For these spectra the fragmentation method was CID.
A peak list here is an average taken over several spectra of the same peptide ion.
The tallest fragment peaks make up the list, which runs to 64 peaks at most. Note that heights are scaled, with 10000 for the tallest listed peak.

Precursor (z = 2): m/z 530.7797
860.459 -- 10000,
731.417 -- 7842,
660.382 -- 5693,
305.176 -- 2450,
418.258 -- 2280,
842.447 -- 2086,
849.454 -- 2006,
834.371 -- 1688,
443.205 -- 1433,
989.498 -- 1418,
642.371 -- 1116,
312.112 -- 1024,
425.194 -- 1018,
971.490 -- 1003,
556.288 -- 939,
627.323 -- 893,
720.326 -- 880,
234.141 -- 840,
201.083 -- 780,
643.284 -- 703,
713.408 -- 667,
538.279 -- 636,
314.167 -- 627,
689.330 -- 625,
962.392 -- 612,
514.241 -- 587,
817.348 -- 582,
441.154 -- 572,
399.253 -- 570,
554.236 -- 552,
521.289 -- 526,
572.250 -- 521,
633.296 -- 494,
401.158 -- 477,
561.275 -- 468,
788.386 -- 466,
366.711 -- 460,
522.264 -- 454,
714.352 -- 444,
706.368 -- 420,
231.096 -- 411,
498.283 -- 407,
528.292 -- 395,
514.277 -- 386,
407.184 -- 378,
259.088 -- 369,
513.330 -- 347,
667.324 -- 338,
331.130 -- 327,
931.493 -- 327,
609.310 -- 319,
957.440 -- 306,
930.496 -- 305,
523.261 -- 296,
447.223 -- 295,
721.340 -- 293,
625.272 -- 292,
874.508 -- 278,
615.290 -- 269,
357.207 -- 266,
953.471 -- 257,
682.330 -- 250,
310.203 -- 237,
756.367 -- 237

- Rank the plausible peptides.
  AEEAELIASK [99%]

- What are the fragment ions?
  [(234.141, "y2"), (305.176, "y3"), (418.258, "y4"), (660.382, "y6"), (731.417, "y7"), (860.459, "y8"), (989.498, "y9"), (201.083, "b2"), (401.158, "b4"), (643.284, "b6"), (756.367, "b7"), (513.330, "y5-H2O"), (642.371, "y6-H2O"), (713.408, "y7-H2O"), (357.207, "y7-H2O^2"), (842.447, "y8-H2O"), (971.490, "y9-H2O"), (312.112, "b3-H2O"), (625.272, "b6-H2O"), (615.290, "a6"), (231.096, "EE-CO internal"), (259.088, "EE internal"), (314.167, "AEL internal"), (443.205, "EAEL internal")]

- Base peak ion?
  For m/z 860.459, the assignment is y8: the last 8 residues (EAELIASK), charge 1+.

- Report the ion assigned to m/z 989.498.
  You are looking at y9 at m/z 989.498, which corresponds to the last 9 residues (EEAELIASK), charge 1+.